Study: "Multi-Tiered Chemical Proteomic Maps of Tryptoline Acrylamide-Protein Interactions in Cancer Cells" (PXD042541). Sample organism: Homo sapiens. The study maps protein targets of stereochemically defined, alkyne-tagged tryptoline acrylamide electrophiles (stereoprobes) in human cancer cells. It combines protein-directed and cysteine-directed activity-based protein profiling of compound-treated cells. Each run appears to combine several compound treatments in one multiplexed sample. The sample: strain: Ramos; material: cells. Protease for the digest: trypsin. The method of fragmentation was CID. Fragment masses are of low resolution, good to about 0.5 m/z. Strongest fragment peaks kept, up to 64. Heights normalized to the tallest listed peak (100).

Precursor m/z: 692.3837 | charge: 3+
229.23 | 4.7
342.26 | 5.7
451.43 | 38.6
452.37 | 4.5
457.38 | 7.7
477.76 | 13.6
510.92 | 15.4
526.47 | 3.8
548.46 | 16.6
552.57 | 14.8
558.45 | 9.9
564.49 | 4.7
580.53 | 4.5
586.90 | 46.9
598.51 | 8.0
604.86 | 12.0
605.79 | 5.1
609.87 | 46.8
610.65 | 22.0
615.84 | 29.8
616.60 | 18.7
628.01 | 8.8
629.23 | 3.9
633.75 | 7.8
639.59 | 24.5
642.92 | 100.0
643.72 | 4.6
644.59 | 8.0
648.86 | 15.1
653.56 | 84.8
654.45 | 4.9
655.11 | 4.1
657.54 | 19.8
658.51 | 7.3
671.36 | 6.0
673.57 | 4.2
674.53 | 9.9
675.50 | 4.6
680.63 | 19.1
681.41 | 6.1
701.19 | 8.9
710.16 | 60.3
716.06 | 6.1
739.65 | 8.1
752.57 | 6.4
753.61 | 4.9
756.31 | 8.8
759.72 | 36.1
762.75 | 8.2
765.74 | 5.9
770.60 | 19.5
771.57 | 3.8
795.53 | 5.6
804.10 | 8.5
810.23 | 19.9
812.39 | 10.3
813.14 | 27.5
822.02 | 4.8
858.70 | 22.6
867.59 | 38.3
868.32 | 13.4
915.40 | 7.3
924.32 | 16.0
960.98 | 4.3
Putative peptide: DLLDTVLPHLYNETK(tmtpro), probability 0.99
Elemental formula: C88[13C]7H152N20[15N]2O29
Calculated monoisotopic mass: 2074.1271 Da
Cleavages seen: 10 of 14
Protein's organism: Homo sapiens
Order not fixed by the main ion series: D1-L2, H9-Y11, N12-E13
Fragment ions:
y8++ 653.56
y9++ 710.16
y1 451.43
b8 or y12++ 867.59
y10++ 759.72
b14++ 813.14
y12-H2O++ 858.70
y11++ 810.23
b6 657.54
b7 770.60
y13++ 924.32
y2 552.57
y7++ 604.86
b5 558.45
y9-H2O++ 701.19
b14-H2O++ 804.10
b13++ 762.75
y8-H2O++ 644.59
b4 457.38
b6 iso1 658.51
b7-H2O 752.57
b3 342.26
y4 795.53
b2 229.23
y1 iso1 452.37
b7 iso1 771.57